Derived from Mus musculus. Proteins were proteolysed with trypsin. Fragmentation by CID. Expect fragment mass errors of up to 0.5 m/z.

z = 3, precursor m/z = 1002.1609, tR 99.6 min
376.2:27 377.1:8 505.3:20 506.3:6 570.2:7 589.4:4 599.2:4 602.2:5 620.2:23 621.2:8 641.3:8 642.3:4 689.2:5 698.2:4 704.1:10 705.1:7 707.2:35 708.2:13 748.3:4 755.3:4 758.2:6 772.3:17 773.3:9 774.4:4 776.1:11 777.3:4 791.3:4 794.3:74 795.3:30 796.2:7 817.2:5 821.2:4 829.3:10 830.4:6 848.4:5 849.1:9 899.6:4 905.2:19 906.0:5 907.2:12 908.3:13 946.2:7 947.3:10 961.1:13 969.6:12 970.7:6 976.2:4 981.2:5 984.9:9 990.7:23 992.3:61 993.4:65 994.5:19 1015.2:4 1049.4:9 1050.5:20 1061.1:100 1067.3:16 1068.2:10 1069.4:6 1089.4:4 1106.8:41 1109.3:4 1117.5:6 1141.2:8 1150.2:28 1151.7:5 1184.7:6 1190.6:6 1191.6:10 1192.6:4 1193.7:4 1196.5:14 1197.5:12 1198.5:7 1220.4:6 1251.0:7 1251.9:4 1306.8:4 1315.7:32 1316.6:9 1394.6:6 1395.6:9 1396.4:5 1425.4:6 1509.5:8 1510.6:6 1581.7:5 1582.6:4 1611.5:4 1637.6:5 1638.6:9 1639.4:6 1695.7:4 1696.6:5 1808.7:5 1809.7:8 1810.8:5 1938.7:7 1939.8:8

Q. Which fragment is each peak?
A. 376.2 y1, 505.3 y2, 620.2 y3, 707.2 y4, 794.3 y5, 907.2 y6, 1067.3 y7, 1196.5 y8, 748.3 y11++, 908.3 y14++, 570.2 b3, 641.3 b4, 772.3 b5, 829.3 b6, 992.3 b7, 1089.4 b8, 1190.6 b9, 1394.6 b11, 1509.5 b12, 1695.7 b14, 848.4 b14++, 1808.7 b15, 905.2 b15++, 969.6 b16++, 602.2 y3-H2O, 1050.5 y7-NH3, 1049.4 b17++ or y7-H2O, 377.1 y1 13C, 506.3 y2 13C, 621.2 y3 13C, 642.3 b4 13C, 708.2 y4 13C, 773.3 b5 13C, 795.3 y5 13C, 830.4 b6 13C, 1068.2 y7 13C, 1197.5 y8 13C, 1510.6 b12 13C, 1696.6 b14 13C

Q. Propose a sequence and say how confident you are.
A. [TMT6plex]-VLQAMGYPTGFDADIEC[Carbamidomethyl]ISSDEK[TMT6plex]
Est. probability: 0.99

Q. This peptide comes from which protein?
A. Spermatid perinuclear RNA-binding protein (Strbp, Q91WM1), residues 447 to 469.